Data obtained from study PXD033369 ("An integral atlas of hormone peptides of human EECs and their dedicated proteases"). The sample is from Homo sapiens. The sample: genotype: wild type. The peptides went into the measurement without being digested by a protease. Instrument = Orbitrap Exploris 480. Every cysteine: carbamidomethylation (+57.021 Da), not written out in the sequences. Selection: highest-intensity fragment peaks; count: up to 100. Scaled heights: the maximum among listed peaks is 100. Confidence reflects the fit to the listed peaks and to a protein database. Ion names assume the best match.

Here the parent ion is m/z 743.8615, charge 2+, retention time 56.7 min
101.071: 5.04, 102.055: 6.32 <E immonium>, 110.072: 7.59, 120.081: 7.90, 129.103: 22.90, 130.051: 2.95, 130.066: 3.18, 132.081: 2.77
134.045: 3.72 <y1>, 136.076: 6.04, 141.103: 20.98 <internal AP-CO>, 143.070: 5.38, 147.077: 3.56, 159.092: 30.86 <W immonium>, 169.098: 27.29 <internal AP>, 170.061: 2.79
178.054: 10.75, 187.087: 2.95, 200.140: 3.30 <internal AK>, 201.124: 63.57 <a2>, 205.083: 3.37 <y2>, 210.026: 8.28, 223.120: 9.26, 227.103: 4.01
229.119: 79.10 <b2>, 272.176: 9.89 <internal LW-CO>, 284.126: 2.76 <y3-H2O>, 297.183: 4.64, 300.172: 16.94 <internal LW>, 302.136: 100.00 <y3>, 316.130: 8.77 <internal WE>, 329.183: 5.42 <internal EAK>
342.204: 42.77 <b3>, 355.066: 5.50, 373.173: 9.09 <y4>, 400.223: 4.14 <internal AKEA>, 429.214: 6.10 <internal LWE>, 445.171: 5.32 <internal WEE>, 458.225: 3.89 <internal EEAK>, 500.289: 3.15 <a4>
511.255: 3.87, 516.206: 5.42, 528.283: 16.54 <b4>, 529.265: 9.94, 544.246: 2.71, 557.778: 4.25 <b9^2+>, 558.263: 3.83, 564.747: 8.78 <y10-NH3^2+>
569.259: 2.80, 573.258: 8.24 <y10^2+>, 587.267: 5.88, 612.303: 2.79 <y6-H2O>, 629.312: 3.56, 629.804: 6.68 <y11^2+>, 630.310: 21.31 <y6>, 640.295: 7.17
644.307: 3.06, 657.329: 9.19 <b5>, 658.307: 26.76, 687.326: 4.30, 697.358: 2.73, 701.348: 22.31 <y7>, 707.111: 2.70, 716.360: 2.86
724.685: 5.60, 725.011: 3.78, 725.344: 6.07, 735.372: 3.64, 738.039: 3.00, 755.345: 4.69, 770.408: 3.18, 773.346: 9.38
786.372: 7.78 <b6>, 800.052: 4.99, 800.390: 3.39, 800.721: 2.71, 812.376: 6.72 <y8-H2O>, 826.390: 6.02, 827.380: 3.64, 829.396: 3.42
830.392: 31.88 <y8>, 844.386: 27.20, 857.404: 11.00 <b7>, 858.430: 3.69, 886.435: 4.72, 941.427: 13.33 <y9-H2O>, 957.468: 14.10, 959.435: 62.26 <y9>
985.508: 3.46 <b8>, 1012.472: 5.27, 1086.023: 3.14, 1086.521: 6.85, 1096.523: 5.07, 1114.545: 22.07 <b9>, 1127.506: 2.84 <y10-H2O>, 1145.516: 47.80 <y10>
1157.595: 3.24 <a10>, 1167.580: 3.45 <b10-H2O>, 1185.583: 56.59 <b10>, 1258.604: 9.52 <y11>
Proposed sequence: DILWEEAKEAPAD (99%)
Formula: C66H99N15O24 | Calculated monoisotopic mass: 1485.6987 Da | Matched intensity: 71% | Protein: Appetite-regulating hormone (GHRL, Q9UBU3) | Protein's organism: Homo sapiens | Neutral mass: 1485.708 Da | Order not shown by the fragments: D1-I2